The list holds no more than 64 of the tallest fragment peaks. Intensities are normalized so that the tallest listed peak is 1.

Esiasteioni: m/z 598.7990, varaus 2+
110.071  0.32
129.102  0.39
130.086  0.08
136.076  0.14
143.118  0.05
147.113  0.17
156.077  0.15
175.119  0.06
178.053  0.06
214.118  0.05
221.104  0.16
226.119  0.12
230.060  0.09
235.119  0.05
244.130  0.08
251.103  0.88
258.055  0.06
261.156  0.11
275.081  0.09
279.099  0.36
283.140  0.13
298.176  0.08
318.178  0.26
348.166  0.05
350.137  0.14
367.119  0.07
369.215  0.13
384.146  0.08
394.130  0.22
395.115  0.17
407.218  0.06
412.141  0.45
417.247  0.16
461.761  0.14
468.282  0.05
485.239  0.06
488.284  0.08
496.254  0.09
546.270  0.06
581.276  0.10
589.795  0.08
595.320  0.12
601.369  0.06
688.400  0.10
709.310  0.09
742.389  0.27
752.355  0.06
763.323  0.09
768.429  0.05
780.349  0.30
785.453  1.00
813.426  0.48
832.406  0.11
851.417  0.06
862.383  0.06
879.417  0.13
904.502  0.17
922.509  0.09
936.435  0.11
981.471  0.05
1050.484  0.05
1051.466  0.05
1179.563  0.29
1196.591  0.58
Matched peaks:
110.071 Imm-H
129.102 y1-H2O
130.086 y1-NH3
147.113 y1
235.119 internal-HP
244.130 y2-NH3
258.055 b2-NH3
261.156 y2
275.081 b2
298.176 internal-PSL
318.178 y3
369.215 internal-PSLA
384.146 a3
394.130 b3-H2O
395.115 b3-NH3
412.141 b3
417.247 y4
461.761 y9²⁺
468.282 internal-PSLAV
488.284 y5
589.795 parent-H2O²⁺
601.369 y6
688.400 y7
709.310 b6
752.355 a7
763.323 b7-NH3
768.429 y8-NH3
780.349 b7
785.453 y8
851.417 a8
862.383 b8-NH3
879.417 b8
904.502 y9-H2O
922.509 y9
936.435 b9
1050.484 b10
1196.591 parent
Sequence: C(+57.02)NHPSLAVGNK
Confidence: good
Modified residues: carbamidomethylation on C1; Chemical formula: C49H81N17O16S; Bonds covered: 9 of 10; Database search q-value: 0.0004; From protein: Nucleolar protein 14 (Nop14, Q8R3N1); Protein positions: 460-470; Organism: Mus musculus; Neutral mass: 1195.583 Da; Residues whose order the peaks leave open: C1-N2

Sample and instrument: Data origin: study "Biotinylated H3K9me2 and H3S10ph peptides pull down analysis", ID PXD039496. Origin (species): Mus musculus. The sample: strain: EGFP-SSC cell line; material: spermatogonial stem cell lysate; treatment: H3K9me2 peptide bait; time: 48 h differentiation co-culture; extract: biotin-streptavidin peptide pull-down, on-bead digest. Peptides were generated by digestion with trypsin. These spectra were measured on Orbitrap Fusion Lumos. Note that fragments of known charge are reported as if singly charged.